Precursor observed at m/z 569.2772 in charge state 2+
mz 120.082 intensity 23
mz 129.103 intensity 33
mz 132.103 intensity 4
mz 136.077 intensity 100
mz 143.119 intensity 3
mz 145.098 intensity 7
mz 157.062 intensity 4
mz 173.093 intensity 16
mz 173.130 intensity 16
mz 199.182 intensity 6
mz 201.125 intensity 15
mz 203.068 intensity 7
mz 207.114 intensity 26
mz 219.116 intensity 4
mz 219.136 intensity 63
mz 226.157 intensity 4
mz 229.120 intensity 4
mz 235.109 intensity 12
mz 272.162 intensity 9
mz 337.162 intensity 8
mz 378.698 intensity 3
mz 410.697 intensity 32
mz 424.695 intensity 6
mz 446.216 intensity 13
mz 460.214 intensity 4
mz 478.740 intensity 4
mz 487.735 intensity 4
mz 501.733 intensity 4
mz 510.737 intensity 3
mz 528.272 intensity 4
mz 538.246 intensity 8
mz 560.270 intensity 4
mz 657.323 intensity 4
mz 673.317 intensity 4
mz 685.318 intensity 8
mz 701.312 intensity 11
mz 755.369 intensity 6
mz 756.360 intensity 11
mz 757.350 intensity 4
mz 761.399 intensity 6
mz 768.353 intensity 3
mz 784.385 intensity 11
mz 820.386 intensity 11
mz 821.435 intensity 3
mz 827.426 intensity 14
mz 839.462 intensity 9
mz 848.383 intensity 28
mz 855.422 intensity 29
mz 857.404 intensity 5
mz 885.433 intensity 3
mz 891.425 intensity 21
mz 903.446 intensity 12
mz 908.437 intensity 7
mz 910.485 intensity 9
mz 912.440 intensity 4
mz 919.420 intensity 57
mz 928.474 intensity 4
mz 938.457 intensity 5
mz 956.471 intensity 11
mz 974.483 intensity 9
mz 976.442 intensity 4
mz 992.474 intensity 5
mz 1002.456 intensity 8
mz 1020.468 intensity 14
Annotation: Imm-Y at 136.077 | y2 at 219.136 | b7 at 919.420 | b7-CH4SO at 855.422 | b6 at 848.383 | a2 at 207.114 | Imm-F at 120.082 | a7 at 891.425 | internal-AT at 173.093 | y2-H2O at 201.125 | b8 at 1020.468 | y7 at 903.446 | b2 at 235.109 | y8-H2O at 956.471 | b5 at 701.312 | a6 at 820.386 | b6-CH4SO at 784.385 | y3-H2O at 272.162 | y8 at 974.483 | y8-CH4SO at 910.485 | b4 at 538.246 | b8-H2O at 1002.456 | internal-AT-CO at 145.098 | b6^2 at 424.695 | a8 at 992.474 | a5 at 673.317 | precursor-H2O^2 at 560.270 | internal-FA at 219.116 | b7^2 at 460.214 | y8-H2O^2 at 478.740 | b8-H2O^2 at 501.733 | y7-H2O at 885.433 | b8^2 at 510.737
Peptide call: YAM[Oxidation]RYFATV
Match probability: 99%
PTMs: oxidation on M3 | Elemental formula: C53H76N12O14S | Cleavages seen: 7 of 8 | Observed mass: 1136.540 Da | Order taken from the database: M3-R4

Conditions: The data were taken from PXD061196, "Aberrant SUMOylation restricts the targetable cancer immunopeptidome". The sample comes from Homo sapiens. Sample conditions: strain: Karpas-1106P; material: cells (cell line); health: primary mediastinal large B-cell lymphoma; extract: HLA class-I bound peptides (W6/32 immunopurification). Sample preparation did not include digestion with a protease. Setup: Q Exactive, HCD.